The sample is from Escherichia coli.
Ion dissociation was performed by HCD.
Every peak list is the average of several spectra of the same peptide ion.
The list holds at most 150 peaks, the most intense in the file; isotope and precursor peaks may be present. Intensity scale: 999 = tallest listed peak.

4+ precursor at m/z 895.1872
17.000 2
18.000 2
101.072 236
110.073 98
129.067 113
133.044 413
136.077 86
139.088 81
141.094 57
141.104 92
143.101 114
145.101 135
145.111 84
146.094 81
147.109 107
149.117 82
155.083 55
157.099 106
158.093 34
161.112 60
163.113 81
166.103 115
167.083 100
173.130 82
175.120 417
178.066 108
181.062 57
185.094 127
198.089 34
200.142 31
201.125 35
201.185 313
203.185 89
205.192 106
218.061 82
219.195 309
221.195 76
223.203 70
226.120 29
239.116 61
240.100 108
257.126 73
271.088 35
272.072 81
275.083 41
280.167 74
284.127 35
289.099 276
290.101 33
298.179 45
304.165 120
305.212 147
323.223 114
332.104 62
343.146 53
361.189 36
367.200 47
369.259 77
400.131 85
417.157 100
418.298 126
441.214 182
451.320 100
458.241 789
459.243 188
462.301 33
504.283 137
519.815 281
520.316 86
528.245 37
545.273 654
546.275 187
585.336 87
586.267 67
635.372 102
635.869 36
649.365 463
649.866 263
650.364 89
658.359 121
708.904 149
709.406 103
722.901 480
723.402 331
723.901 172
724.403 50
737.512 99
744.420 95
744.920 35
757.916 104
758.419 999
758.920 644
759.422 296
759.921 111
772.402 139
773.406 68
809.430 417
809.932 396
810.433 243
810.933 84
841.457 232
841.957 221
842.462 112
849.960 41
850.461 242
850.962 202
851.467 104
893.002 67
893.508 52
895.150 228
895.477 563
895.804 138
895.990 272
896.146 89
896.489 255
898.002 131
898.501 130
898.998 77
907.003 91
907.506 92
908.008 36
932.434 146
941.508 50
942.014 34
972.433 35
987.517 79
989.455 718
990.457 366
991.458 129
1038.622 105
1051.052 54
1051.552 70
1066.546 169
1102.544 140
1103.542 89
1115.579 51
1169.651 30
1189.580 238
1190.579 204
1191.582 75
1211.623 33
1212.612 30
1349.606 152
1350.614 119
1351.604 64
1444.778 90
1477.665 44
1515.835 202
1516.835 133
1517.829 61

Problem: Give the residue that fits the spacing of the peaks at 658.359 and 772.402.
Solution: The two peaks differ by 114.043; this matches asparagine (N), residue mass 114.043.

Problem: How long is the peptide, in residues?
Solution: Residue count: 25.

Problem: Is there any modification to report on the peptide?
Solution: Yes, it is modified: an iTRAQ 8-plex tag on the N-terminus, an iTRAQ 8-plex tag on K1, carbamidomethylation on C11, carbamidomethylation on C14 and carbamidomethylation on C18.

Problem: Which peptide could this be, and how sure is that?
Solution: (+304.21)-K(+304.21)WDMQFAPSIC(+57.02)QQC(+57.02)SIGC(+57.02)NISPGER
Confidence: 99%

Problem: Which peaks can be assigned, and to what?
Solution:
b_7(2+)	758.419
y_4	458.241
y_9	989.455
y_5	545.273
b_7(2+) iso1	758.920
b_6(2+)	722.901
b_5(2+)	649.365
y_1	175.120
imm C(cam)	133.044
y_9 iso1	990.457
b_6(2+) iso1	723.402
b_7(2+) iso2	759.422
b_3(2+)	519.815
internal C(+57.02)Q	289.099
b_5(2+) iso1	649.866
b_9(2+)	850.461
y_11	1189.580
imm Q	101.072
b_9-H2O(2+)	841.457
b_9-H2O(2+) iso1	841.957
y_11 iso1	1190.579
b_9(2+) iso1	850.962
b_7	1515.835
y_4 iso1	459.243
y_5 iso1	546.275
y_4-NH3	441.214
b_6(2+) iso2	723.901
y_12	1349.606
tag ion	305.212
y_8	932.434
y_10	1102.544
y_7	772.402
b_7 iso1	1516.835
b_10-H2O(2+)	898.002
b_10-H2O(2+) iso1	898.501
y_9 iso2	991.458
internal PS	185.094
y_6	658.359
y_2	304.165
y_12 iso1	1350.614
b_9-H2O(2+) iso2	842.462
b_7(2+) iso3	759.921
internal PS-CO	157.099
b_3	1038.622
b_9(2+) iso2	851.467
internal PS-H2O	167.083
internal C(+57.02)QQ	417.157
b_1	737.512
b_10(2+) iso1	907.506
b_10(2+)	907.003
b_6	1444.778
y_10 iso1	1103.542
b_5(2+) iso2	650.364
b_4(2+)	585.336
b_3(2+) iso1	520.316
internal GC(+57.02)	218.061
internal SI-CO	173.130
b_1(2+)	369.259
b_10-H2O(2+) iso2	898.998
y_11 iso2	1191.582
internal PSI-H2O	280.167
internal QQ	257.126
b_12(2+) iso1	1051.552
y_7 iso1	773.406
internal PSIC(+57.02)Q	586.267
y_12 iso2	1351.604
internal GC(+57.02)N	332.104
b_7 iso2	1517.829
internal PG	155.083
b_12(2+)	1051.052
b_6(2+) iso3	724.403
internal PSI	298.179
y_13	1477.665
internal C(+57.02)N	275.083
y_5-NH3	528.245
y_3	361.189
b_10(2+) iso2	908.008
internal SI	201.125
internal PGE	284.127
y_9-NH3	972.433
y_1-NH3	158.093
b_2(2+)	462.301
internal C(+57.02)Q iso1	290.101
b_4	1169.651

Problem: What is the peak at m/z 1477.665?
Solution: The peak at m/z 1477.665 comes from y_13, that is, the last 13 residues (QCSIGCNISPGER), charge 1+.